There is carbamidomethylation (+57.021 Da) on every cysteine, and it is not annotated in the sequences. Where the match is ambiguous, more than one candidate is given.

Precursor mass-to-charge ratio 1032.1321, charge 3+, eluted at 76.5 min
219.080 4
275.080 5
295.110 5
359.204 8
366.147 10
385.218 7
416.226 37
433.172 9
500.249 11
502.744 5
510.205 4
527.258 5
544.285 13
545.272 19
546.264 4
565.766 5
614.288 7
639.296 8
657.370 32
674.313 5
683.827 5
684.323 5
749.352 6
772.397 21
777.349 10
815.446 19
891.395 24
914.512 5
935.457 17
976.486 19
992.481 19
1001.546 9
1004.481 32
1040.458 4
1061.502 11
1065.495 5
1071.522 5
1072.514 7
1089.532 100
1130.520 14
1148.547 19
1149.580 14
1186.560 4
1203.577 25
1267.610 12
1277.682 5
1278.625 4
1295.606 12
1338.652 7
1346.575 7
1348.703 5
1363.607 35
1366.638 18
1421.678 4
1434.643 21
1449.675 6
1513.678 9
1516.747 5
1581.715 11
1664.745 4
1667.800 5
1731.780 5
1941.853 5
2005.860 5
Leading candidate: RLDDNYNIGSFAM(+15.99)FACNPGYDLQGPSR (very strong, 99%)
Elemental formula: C133H196N38O44S2
Calculated monoisotopic mass: 3093.3709 Da
Mass error: +1.2 ppm
Explained intensity: 85%
Bonds covered: 21 of 26
Protein match: Sushi, von Willebrand factor type A, EGF and pentraxin domain-containing protein 1 (DPMN_153624, A0A9D4J685)
Position in protein: 95-121
Neutral mass: 3093.374 Da
Explained peaks:
219.080 4 int. AM(+15.99)
275.080 5 int. CN
295.110 5 int. M(+15.99)F
359.204 8 y3
366.147 10 int. FAM(+15.99)
385.218 7 b3
416.226 37 y4
433.172 9 int. PGYD
500.249 11 b4
502.744 5 b8^2+
510.205 4 unknown
527.258 5 y5-NH3
544.285 13 y5
545.272 19 y10^2+
546.264 4 unknown
565.766 5 b10-H2O^2+
614.288 7 b5
639.296 8 b11-H2O^2+
657.370 32 y6
674.313 5 int. PGYDLQ
683.827 5 b12^2+
684.323 5 b12^2+ iso1
749.352 6 unknown
772.397 21 y7
777.349 10 b6
815.446 19 unknown
891.395 24 b7
914.512 5 unknown
935.457 17 y8
976.486 19 a8
992.481 19 y9
1001.546 9 unknown
1004.481 32 b8
1040.458 4 unknown
1061.502 11 b9
1065.495 5 unknown
1071.522 5 y10-H2O
1072.514 7 y10-NH3
1089.532 100 y10
1130.520 14 b10-H2O
1148.547 19 unknown
1149.580 14 unknown
1186.560 4 y11-NH3
1203.577 25 y11
1267.610 12 a11
1277.682 5 unknown
1278.625 4 unknown
1295.606 12 b11
1338.652 7 a12
1346.575 7 y12-NH3
1348.703 5 unknown
1363.607 35 y12
1366.638 18 b12
1421.678 4 unknown
1434.643 21 y13
1449.675 6 b13-CH4SO
1513.678 9 b13
1516.747 5 unknown
1581.715 11 y14
1664.745 4 y15-CH4SO
1667.800 5 unknown
1731.780 5 b15
1941.853 5 b17-CH4SO
2005.860 5 b17

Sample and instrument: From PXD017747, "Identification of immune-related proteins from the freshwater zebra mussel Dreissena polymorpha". Source species: Dreissena polymorpha. Proteolysis: trypsin. Instrument: Q Exactive HF.